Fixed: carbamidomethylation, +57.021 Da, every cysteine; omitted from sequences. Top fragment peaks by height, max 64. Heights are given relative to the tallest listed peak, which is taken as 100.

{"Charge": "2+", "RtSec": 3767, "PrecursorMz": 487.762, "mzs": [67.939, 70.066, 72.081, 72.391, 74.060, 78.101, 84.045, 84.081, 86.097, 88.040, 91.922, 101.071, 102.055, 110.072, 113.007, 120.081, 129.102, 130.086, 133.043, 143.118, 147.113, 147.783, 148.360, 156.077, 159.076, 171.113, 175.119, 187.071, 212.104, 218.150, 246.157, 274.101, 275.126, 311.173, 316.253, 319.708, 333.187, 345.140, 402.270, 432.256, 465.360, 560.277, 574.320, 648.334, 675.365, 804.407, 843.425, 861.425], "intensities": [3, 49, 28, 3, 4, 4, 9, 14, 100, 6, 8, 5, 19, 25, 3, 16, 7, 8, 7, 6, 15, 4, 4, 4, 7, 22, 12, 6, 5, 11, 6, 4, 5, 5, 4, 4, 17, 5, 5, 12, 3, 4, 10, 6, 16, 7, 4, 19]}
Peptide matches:
1. LGETGDALAK	0.99
Modifications: none
Elemental formula: C41H71N11O16
Calculated mass: 973.5080 Da
Cleavages seen: 7 of 9
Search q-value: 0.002
Neutral mass: 973.509 Da
Stretches of unproven order: G5-D6, A7-L8
Explained peaks: 74.060 (imm(T)) | 84.045 (imm(E-H2O)) | 84.081 (imm(K-NH3)) | 86.097 (imm(L/I)) | 88.040 (imm(D)) | 102.055 (imm(E)) | 129.102 (y1-H2O) | 130.086 (y1-NH3) | 143.118 (a2) | 147.113 (y1) | 159.076 (int(TG)) | 171.113 (b2) | 187.071 (int(GE)) | 218.150 (y2) | 274.101 (int(TGD)) | 345.140 (int(GETG)) | 402.270 (y4) | 574.320 (y6) | 675.365 (y7) | 804.407 (y8) | 843.425 (y9-H2O) | 861.425 (y9)

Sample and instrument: Enzymatic digestion was performed using trypsin. Instrument and fragmentation method: Q Exactive, HCD.